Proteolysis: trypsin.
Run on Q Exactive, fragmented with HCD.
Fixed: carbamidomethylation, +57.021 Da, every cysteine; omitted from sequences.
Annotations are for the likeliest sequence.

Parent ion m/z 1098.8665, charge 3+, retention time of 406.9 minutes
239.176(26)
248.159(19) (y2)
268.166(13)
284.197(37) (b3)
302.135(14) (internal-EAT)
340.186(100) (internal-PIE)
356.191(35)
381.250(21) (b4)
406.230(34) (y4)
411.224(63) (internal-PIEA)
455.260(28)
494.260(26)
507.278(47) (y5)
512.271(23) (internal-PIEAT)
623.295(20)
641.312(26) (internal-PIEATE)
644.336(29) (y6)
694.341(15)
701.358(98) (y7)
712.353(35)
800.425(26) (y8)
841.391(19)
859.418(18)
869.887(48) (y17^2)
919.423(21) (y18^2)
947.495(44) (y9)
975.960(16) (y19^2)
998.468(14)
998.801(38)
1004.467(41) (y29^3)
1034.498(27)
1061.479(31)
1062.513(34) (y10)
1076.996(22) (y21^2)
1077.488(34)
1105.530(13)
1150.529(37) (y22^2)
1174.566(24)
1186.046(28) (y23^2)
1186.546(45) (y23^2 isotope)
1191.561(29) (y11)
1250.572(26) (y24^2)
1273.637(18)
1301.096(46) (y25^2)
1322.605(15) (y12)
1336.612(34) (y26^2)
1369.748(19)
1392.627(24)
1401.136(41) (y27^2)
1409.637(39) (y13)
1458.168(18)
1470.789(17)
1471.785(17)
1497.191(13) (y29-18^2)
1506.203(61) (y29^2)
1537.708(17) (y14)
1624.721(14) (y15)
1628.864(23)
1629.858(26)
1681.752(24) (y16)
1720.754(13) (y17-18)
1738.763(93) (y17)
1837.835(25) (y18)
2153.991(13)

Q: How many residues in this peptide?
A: Residues: 32.

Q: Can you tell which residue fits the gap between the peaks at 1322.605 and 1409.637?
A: The two peaks differ by 87.032; this matches serine (S), residue mass 87.032.

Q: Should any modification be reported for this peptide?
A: No modifications to list.

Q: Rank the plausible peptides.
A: GLLPIEATEAFSDLVGGSQSMEDFVGHTSATK
Probability correct: 99%
Likely co-fragmented peptide: NLQVLSATGGDINAAIEQLLR (2+, m/z 1098.60): b3 356.191, b4 455.260, y13 1369.748, y14 1470.789, y16 1628.864